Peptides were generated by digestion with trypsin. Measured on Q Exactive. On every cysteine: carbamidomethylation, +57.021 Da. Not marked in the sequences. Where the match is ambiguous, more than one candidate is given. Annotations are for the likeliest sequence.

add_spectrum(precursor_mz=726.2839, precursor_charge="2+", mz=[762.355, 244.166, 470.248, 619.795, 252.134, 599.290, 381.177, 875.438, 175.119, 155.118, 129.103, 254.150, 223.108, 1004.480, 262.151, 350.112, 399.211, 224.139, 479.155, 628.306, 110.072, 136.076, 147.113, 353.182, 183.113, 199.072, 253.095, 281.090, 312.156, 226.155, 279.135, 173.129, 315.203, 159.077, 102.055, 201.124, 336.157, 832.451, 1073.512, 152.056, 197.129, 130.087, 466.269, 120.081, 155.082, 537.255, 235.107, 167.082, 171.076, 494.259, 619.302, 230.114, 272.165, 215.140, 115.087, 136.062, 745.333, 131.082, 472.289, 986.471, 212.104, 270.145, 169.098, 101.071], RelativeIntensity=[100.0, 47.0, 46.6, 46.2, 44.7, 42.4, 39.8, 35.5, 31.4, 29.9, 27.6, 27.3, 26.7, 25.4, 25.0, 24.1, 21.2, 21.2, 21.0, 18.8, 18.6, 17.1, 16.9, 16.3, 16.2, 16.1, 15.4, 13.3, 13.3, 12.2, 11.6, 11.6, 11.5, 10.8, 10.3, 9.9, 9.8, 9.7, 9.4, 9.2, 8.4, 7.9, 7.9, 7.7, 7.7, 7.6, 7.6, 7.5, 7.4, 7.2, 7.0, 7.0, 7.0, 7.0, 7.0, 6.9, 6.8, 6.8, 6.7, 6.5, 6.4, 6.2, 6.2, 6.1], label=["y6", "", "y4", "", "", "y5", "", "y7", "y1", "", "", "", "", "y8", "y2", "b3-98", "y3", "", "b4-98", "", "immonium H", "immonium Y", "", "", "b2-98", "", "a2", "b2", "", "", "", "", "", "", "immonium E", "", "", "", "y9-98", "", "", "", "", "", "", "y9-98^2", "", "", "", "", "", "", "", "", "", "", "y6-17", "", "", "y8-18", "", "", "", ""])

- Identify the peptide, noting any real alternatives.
  S[Phospho]LS[Phospho]EIYEAHSR
Certainty: very strong, 99%
Alternative assignments: n/a

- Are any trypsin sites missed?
  It has none.